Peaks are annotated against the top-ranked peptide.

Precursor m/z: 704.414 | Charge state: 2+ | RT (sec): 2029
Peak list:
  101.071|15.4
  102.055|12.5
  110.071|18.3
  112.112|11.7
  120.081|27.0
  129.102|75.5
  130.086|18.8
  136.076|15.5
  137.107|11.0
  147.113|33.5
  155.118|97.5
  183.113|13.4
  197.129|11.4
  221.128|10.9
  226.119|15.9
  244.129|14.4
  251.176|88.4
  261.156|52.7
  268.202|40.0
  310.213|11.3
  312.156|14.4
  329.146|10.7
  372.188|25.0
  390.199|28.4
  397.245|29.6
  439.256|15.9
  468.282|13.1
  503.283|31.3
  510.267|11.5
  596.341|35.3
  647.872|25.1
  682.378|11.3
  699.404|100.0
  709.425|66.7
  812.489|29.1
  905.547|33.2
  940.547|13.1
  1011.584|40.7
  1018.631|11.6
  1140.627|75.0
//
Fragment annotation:
imm Q	101.071
imm E	102.055
a_1+	112.112
y_1-H2O+	129.102
y_1-NH3+	130.086
y_1+	147.113
PV internal	197.129
y_2-NH3+	244.129
b_2-NH3+	251.176
y_2+	261.156
b_2+	268.202
LPV internal	310.213
EAQ internal	329.146
y_3-H2O+	372.188
y_3+	390.199
b_3+	397.245
PVIE internal	439.256
b_4+	468.282
y_4+	503.283
b_5+	596.341
y_6-NH3+	682.378
y_6+	699.404
b_6+	709.425
y_7+	812.489
b_8+	905.547
y_8+	940.547
y_9+	1011.584
b_9+	1018.631
y_10+	1140.627
First choice: (+26)-LKEAQLPVIENK (0.90)
Modifications: an acetaldehyde adduct on the N-terminus | Theoretical neutral mass: 1406.8133 Da | Bonds covered: 9 of 11 | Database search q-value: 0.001 | Source protein: Plasminogen (Plg, P20918) | Position in protein: 718-729 | Protein's organism: Mus musculus | Measured neutral mass: 1406.813 Da

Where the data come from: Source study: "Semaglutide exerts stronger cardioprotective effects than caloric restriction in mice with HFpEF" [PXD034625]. The biological source of the sample is Mus musculus. Sample conditions: material: blood plasma. The proteins had been digested by trypsin. The technique used to fragment the peptides was HCD.